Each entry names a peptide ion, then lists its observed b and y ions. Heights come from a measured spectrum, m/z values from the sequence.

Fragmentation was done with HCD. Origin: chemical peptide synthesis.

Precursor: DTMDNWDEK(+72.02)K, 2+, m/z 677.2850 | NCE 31
147.113/100 [y1]
217.082/87 [b2]
347.229/67 [y2]
348.122/18 [b3]
463.149/31 [b4]
476.271/47 [y3]
569.248/8 [y8^2]
577.192/4 [b5]
591.298/82 [y4]
763.272/6 [b6]
777.378/51 [y5]
891.421/43 [y6]
1006.448/80 [y7]
1137.488/43 [y8]

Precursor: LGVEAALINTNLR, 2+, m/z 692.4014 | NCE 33
171.113/13 [b2]
175.119/25 [y1]
270.181/14 [b3]
288.203/3 [y2]
399.224/3 [b4]
402.246/4 [y3]
470.261/2 [b5]
503.294/6 [y4]
541.298/3 [b6]
617.337/27 [y5]
730.421/31 [y6]
843.505/100 [y7]
914.542/25 [y8]
985.579/18 [y9]
1114.621/11 [y10]

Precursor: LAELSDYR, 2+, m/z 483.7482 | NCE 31
175.119/100 [y1]
185.128/50 [b2]
270.624/2 [y4^2]
314.171/13 [b3]
327.166/5 [y5^2]
338.182/53 [y2]
453.209/5 [y3]
540.241/21 [y4]
653.325/22 [y5]
782.368/43 [y6]
792.377/3 [b7]
853.405/28 [y7]

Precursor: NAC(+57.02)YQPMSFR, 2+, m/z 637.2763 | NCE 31
175.119/23 [y1]
186.087/6 [b2]
319.160/1 [y5^2]
322.187/2 [y2]
346.118/9 [b3]
383.189/2 [y6^2]
409.219/3 [y3]
464.721/1 [y7^2]
509.181/1 [b4]
540.260/1 [y4]
544.736/1 [y8^2]
580.255/1 [y9^2]
637.313/100 [y5]
765.371/9 [y6]
928.435/13 [y7]
1088.465/8 [y8]
1159.502/1 [y9]